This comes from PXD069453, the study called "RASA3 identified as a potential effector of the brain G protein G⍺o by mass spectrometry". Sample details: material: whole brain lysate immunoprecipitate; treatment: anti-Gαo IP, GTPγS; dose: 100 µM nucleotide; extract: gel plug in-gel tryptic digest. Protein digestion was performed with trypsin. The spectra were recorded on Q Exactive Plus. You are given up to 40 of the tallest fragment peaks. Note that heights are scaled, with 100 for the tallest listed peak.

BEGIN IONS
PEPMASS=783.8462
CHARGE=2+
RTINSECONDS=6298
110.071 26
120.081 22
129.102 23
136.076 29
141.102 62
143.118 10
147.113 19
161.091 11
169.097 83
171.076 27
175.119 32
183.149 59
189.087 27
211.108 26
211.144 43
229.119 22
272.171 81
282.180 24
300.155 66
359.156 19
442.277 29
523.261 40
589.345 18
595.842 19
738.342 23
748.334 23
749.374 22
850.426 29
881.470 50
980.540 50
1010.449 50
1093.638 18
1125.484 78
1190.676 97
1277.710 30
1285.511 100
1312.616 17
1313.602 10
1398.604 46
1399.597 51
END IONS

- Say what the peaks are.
  - 175.119: y1 +R
- 272.171: y2 +P
- 442.277: y4 +GL
- 589.345: y5 +F
- 749.374: y6 +C[Carbamidomethyl]
- 850.426: y7 +T
- 1010.449: y8 +C[Carbamidomethyl]
- 1125.484: y9 +D
- 1285.511: y10 +C[Carbamidomethyl]
- 1398.604: y11 +L
- 748.334: y12++ +P
- 169.097: b2 +AP
- 282.180: b3 +L
- 141.102: a2
- 183.149: PL-CO internal
- 211.144: PL internal
- 120.081: Imm-F
- 1399.597: y11 isotope

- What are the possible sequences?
  APLC[Carbamidomethyl]DC[Carbamidomethyl]TC[Carbamidomethyl]FGLPR (0.99)

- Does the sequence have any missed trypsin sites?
  No.

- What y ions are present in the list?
  y1, y2, y4, y5, y6, y7, y8, y9, y10, y11 and y12.

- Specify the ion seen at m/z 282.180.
  At m/z 282.180 the ion is b3, which denotes the first 3 residues (APL), charge 1+.

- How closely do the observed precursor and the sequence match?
  A theoretical m/z of 783.8467 puts the error at -0.7 ppm.